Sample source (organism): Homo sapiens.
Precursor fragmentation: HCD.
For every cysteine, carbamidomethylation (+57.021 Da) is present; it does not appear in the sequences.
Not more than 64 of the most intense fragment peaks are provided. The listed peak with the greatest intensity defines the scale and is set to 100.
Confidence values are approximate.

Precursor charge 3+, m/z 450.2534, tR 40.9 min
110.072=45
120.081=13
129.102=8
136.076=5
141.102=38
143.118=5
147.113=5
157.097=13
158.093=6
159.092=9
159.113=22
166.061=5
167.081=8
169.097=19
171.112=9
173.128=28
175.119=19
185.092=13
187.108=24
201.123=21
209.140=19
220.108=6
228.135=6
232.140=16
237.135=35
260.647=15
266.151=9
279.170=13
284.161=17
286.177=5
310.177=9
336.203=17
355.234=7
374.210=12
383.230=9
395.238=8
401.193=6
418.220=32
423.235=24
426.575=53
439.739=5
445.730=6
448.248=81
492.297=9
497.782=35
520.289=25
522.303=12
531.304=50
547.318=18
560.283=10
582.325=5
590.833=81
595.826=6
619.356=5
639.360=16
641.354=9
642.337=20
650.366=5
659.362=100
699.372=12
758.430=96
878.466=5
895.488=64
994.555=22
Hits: {"APSVVHVQLWGR": "99%"}
Monoisotopic mass: 1347.7412 Da
Precursor mass error: -2.1 ppm
Intensity explained: 82%
Bonds covered: 11 of 11
Order not fixed by the main ion series: none
Matched peaks:
110.07: imm(H)
141.10: a2
157.10: int PS-CO
158.09: y1-NH3
159.09: imm(W)
159.11: int SV-CO
167.08: int PS-H2O
169.10: b2
175.12: y1
185.09: int PS
187.11: int SV
209.14: int VH-CO
228.14: a3
232.14: y2
237.14: int VH
266.15: int PSV-H2O
284.16: int PSV
286.18: int SVV
336.20: int VVH
383.23: int PSVV
401.19: y3-NH3
418.22: y3
423.24: int SVVH
426.58: y11(3+)
439.74: y7-NH3(2+)
448.25: y7(2+)
497.78: y8(2+)
520.29: int PSVVH
531.30: y4
547.32: y9(2+)
582.33: y10-NH3(2+)
590.83: y10(2+)
619.36: int PSVVHV
639.36: y11(2+)
642.34: y5-NH3
659.36: y5
758.43: y6
878.47: y7-NH3
895.49: y7
994.56: y8